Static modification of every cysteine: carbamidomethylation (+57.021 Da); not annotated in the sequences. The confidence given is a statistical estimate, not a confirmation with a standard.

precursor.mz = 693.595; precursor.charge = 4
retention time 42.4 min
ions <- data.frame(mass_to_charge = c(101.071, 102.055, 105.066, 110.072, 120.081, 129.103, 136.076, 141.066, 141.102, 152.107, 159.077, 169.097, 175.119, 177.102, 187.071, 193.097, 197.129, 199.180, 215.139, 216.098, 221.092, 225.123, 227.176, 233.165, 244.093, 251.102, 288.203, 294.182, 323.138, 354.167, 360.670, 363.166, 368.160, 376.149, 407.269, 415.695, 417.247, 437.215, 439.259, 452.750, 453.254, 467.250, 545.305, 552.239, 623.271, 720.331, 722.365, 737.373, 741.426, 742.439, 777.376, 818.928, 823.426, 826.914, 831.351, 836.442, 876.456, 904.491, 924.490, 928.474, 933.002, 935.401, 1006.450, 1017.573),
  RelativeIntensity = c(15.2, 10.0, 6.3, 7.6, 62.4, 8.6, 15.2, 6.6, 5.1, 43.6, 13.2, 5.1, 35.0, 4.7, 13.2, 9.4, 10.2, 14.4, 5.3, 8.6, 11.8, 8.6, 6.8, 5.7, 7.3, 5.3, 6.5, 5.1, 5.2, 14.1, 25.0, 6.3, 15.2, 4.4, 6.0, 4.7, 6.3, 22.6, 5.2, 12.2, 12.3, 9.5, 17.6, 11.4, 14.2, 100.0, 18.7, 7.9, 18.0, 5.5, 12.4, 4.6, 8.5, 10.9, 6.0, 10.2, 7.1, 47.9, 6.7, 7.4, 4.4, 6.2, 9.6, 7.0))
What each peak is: [(720.331, "y(6)"), (120.081, "imm. F"), (175.119, "y(1)"), (360.670, "y(6)^2"), (437.215, "y(3)"), (101.071, "imm. Q"), (159.077, "a(2)"), (187.071, "b(2)"), (777.376, "b(14)^2"), (552.239, "y(4)"), (826.914, "b(15)^2"), (102.055, "imm. E"), (1006.450, "y(9)"), (216.098, "a(3)"), (110.072, "imm. H"), (244.093, "b(3)"), (141.102, "PA-CO internal"), (169.097, "PA internal"), (415.695, "y(7)-H2O^2")]
Assignment: GEGFQQAVAAHK(cr)FNVLASQPADFDR (0.90)
Modified residues: crotonylation on K12; Intensity explained: 45%; Backbone bonds with an ion: 9 of 24; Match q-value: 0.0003; From protein: Ribose import binding protein RbsB (rbsB, P02925); Protein positions: 167-191; Order not fixed by the main ion series: G1-E2, F4-N14, A17-Q19, P20-A21, F23-D24

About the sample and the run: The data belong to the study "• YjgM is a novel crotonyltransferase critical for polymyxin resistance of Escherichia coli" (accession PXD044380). The sample derives from Escherichia coli. Sample details: material: whole-cell protein; genotype: wild type; extract: crotonyl-lysine peptide enrichment. The protease used was trypsin. Acquisition: HCD on Q Exactive.